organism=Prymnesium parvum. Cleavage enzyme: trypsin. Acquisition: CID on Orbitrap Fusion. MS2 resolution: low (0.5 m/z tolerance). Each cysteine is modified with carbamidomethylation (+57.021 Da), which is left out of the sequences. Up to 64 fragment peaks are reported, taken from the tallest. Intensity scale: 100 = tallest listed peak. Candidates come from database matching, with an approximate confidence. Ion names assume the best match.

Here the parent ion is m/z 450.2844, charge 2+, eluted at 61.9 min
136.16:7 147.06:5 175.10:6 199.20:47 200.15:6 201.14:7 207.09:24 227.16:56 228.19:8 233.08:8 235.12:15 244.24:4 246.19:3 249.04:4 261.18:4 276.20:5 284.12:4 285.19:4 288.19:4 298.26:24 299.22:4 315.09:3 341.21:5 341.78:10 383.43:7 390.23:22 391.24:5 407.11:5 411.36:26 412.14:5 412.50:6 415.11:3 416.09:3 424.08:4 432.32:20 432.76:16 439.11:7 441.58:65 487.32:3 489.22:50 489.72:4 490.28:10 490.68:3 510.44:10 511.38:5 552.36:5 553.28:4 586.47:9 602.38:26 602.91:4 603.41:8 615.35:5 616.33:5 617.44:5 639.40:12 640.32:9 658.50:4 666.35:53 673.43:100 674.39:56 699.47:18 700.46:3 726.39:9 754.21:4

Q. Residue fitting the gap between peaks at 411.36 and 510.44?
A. Between the peaks lies a gap of 99.08, matching valine (V), for which the residue mass is 99.07.

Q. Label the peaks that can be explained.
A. 175.10 = y1, 276.20 = y2, 390.23 = y3, 489.22 = y4, 602.38 = y5, 673.43 = y6, 227.16 = b2, 298.26 = b3, 411.36 = b4, 510.44 = b5, 199.20 = a2, 441.58 = prec-H2O²⁺, 391.24 = y3 isotope, 674.39 = y6 isotope

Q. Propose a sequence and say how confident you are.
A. LLALVNTR (very strong)

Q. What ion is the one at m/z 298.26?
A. The ion observed at m/z 298.26 is b3. It represents the first 3 residues (LLA), charge 1+.